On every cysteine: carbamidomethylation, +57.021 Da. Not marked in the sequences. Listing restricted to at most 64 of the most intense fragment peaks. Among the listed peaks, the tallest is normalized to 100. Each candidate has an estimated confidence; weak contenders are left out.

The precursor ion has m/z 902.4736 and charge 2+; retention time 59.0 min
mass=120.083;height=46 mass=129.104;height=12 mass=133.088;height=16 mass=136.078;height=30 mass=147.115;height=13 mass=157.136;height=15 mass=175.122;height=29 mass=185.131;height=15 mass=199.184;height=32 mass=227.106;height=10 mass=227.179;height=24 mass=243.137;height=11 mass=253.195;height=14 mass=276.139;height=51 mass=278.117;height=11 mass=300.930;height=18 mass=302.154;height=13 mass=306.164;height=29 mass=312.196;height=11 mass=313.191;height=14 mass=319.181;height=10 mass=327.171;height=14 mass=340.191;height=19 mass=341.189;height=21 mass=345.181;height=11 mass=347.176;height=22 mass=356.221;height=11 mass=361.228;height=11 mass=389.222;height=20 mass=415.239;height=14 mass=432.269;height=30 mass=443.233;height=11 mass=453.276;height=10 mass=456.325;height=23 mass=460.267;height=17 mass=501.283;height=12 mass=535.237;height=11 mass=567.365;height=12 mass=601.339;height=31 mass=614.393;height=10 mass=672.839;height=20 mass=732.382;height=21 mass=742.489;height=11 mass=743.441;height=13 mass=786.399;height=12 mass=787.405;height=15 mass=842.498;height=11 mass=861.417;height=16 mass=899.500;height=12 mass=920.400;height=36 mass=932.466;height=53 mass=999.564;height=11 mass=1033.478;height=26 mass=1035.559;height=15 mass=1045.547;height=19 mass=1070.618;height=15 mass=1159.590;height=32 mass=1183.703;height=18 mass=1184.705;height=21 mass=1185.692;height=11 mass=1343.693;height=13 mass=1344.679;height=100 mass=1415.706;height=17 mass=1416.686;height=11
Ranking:
  GAFLAPTLLGNVDNN[Deamidated]MR | 0.75
  GAFLAPTLLGNVDN[Deamidated]NMR | 0.20
These differ only in where the modification sits.
Source protein: Putative aldehyde dehydrogenase AldA (BTBSAS_90104, A0A1D2JTI4)
Peaks accounted for for the leading candidate:
- imm. F, 120.083
- y1, 175.122
- b3, 276.139
- y2, 306.164
- internal PTL, 312.196
- a4, 361.228
- b4, 389.222
- a5, 432.269
- b5, 460.267
- y4, 535.237
- y12²⁺, 672.839
- y8, 920.400
- y9, 1033.478
- y12, 1344.679
- y13, 1415.706

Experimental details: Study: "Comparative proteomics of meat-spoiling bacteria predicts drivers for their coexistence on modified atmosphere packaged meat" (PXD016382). Sample conditions: material: bacterial cells; medium: meat simulation medium; time: exponential growth phase. The digesting enzyme was trypsin. The spectra come from Q Exactive HF-X, and fragmentation was by HCD.